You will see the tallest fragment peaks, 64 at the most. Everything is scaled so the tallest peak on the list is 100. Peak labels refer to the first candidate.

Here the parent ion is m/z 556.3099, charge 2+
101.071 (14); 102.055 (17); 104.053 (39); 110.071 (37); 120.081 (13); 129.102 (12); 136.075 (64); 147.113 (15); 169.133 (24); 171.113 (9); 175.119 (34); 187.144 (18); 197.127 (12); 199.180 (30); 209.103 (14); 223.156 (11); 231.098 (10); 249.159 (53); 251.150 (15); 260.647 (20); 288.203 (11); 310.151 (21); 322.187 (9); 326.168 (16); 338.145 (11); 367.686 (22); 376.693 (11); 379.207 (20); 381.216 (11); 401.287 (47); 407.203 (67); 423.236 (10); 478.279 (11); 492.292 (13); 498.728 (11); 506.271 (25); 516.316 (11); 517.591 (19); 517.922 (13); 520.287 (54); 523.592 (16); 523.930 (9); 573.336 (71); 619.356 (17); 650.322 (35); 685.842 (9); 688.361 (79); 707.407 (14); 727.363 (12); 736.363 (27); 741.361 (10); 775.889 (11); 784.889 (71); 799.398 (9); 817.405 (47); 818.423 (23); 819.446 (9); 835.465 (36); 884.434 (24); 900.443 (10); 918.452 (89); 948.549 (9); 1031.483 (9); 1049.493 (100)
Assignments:
ion	m/z
y1 +K	147.113
y3 +AY	381.216
y6 +NLV	707.407
y7 +Q	835.465
y8 +L	948.549
y1-H2O	129.102
a2	249.159
Imm-Q	101.071
Imm-Y	136.075
Suggested sequence: YLQNLVAYK (prob. 0.90)
Chemical formula: C53H82N12O14
Calculated mass: 1110.6073 Da
Neutral mass: 1110.605 Da
Residues whose order the peaks leave open: N4-V6, A7-Y8

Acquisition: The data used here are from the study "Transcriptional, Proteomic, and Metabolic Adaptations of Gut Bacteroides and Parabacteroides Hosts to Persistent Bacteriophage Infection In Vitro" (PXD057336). Protease for the digest: trypsin. Acquisition: HCD on Orbitrap Exploris 480.